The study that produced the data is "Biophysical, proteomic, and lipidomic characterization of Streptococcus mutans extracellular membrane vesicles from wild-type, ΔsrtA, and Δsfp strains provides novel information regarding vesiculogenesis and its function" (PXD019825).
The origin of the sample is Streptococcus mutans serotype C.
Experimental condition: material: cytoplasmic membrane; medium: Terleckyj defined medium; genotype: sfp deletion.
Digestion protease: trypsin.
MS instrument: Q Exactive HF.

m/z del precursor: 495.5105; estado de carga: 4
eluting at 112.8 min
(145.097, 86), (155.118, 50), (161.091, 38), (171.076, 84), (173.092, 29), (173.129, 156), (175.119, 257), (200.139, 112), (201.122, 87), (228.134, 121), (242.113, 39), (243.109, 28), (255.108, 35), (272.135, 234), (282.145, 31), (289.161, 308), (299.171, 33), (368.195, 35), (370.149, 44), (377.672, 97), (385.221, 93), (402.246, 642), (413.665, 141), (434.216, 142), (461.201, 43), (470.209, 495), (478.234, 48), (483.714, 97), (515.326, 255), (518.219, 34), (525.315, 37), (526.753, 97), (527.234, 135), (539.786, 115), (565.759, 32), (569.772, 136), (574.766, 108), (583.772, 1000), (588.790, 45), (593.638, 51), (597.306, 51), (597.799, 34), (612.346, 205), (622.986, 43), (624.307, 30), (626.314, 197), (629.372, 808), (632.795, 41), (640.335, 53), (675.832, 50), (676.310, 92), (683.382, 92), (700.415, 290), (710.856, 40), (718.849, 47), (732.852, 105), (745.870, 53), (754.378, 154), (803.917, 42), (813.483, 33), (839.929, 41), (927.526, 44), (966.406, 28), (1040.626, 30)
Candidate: LSTAVSNLDINIANILNR with a calcium ion in place of two protons (+37.947 Da); the site is not settled
Estimated confidence: good, 90%
Other candidates: none
Taxon: Streptococcus mutans; Neutral mass: 1978.013 Da
Explained peaks:
  175.12 y_1
  289.16 y_2
  402.25 y_3
  515.33 y_4
  629.37 y_5
  700.42 y_6
  813.48 y_7
  927.53 y_8
  1040.63 y_9
  597.31 y_10 2+
  710.86 y_12 2+
  754.38 y_13 2+
  803.92 y_14 2+
  201.12 b_2
  272.14 y_2-NH3
  385.22 y_3-NH3
  612.35 y_5-NH3
  683.38 y_6-NH3
  588.79 y_10-NH3 2+
  745.87 y_13-NH3 2+
  173.13 a_2
  145.10 internal TA-CO
  173.09 internal TA
  200.14 internal NL-CO
  228.13 internal NL
  299.17 internal NIA